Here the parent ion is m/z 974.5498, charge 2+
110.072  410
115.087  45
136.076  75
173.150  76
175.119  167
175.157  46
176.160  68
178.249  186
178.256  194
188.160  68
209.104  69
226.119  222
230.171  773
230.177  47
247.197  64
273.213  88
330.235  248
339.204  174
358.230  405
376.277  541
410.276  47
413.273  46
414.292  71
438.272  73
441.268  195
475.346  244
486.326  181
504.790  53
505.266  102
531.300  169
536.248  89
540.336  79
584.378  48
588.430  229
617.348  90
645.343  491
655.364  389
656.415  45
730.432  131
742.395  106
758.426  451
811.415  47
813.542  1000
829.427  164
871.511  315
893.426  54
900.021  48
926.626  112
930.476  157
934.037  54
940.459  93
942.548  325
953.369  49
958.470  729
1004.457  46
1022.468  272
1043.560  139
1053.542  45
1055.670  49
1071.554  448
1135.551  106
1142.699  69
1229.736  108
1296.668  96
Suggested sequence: (tmt)-QM(ox)VDSSEIPQLVK(tmt)
Certainty: 99%
Mods: a TMT 6/10/11-plex tag on the N-terminus, oxidation on M2 and a TMT 6/10/11-plex tag on K13
Calculated mass: 1947.0753 Da
Precursor error: +5.0 ppm
Intensity explained: 60%
Backbone bonds with an ion: 10 of 12
From protein: Penicillin-binding protein 1A (Dhaf_0235, B8G0N4)
Residues: 86-98
Organism: Desulfitobacterium hafniense
Stretches of unproven order: V3-D4, P9-Q10
Explained peaks: y1 (376.277) | y2 (475.346) | y3 (588.430) | y5 (813.542) | y6 (926.626) | y7 (1055.670) | y8 (1142.699) | y9 (1229.736) | b1 (358.230) | b2 (505.266) | b6 (893.426) | b7 (1022.468) | b8 (1135.551) | b2-CH4SO (441.268) | b3-CH4SO (540.336) | b4-CH4SO (655.364) | b5-CH4SO (742.395) | b6-CH4SO (829.427) | b7-CH4SO (958.470) | b7-H2O (1004.457) | b8-CH4SO (1071.554) | b10-CH4SO (1296.668) | a1 (330.235) | p-CH4SO²⁺ (942.548) | internal-IPQ (339.204) | internal-PQLV (438.272) | tag ion (230.171)

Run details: The sample analysed here came from Desulfitobacterium hafniense DCB-2. Experimental condition: strain: DCB-2; material: cells; extract: OFF-Gel peptide fraction; fraction: 01. Peptides were produced with trypsin as the protease. The mass spectrometer used was Orbitrap Fusion Lumos, with HCD as the fragmentation method.